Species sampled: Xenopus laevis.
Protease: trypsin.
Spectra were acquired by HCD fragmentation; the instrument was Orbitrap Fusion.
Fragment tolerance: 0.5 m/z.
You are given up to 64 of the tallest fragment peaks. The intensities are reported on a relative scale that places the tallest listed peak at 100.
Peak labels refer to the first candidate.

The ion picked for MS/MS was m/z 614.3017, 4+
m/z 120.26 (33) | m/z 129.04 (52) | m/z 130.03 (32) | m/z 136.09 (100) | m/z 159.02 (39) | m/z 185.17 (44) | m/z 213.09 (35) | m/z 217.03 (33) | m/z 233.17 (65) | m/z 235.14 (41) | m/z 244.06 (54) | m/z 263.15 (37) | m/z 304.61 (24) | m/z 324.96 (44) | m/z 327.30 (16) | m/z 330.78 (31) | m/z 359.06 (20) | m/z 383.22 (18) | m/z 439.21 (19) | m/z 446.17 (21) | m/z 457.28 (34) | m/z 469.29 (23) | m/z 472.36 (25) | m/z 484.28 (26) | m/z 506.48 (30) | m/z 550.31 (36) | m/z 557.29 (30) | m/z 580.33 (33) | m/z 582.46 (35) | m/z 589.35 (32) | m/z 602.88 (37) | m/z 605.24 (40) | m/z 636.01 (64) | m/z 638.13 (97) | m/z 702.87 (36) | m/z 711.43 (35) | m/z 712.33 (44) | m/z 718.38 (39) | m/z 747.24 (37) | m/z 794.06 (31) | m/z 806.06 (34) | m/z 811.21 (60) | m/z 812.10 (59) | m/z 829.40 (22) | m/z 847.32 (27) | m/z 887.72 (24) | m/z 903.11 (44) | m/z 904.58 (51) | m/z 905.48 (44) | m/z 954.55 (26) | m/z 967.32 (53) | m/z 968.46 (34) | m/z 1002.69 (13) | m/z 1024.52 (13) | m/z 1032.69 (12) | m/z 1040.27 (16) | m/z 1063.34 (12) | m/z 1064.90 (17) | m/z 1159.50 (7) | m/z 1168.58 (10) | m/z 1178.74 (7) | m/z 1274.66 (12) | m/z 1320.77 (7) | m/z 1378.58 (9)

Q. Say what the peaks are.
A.
m/z 244.06: y2
m/z 557.29: y5
m/z 589.35: y10^2
m/z 1274.66: y11
m/z 638.13: y11^2
m/z 711.43: y12^2
m/z 747.24: y13^2
m/z 811.21: y14^2
m/z 904.58: y15^2
m/z 636.01: y16^3
m/z 1040.27: y18^2
m/z 263.15: b2
m/z 550.31: b5
m/z 1159.50: y10-H2O
m/z 235.14: a2
m/z 1320.77: a12
m/z 120.26: imm F
m/z 159.02: imm W

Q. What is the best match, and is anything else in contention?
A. FDLSSPWEAFPAHRQQPESPK
Probability correct: 99%

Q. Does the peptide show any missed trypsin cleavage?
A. 1, C-terminal to R14.

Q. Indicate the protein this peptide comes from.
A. NADH dehydrogenase [ubiquinone] iron-sulfur protein 3, mitochondrial (XELAEV_18021938mg, A0A974D1D5), residues 224 to 244 (other genes whose proteins hold it: 2).

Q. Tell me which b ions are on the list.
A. b2 and b5.

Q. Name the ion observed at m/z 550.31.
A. That peak, m/z 550.31, is b5: the first 5 residues (FDLSS), charge 1+.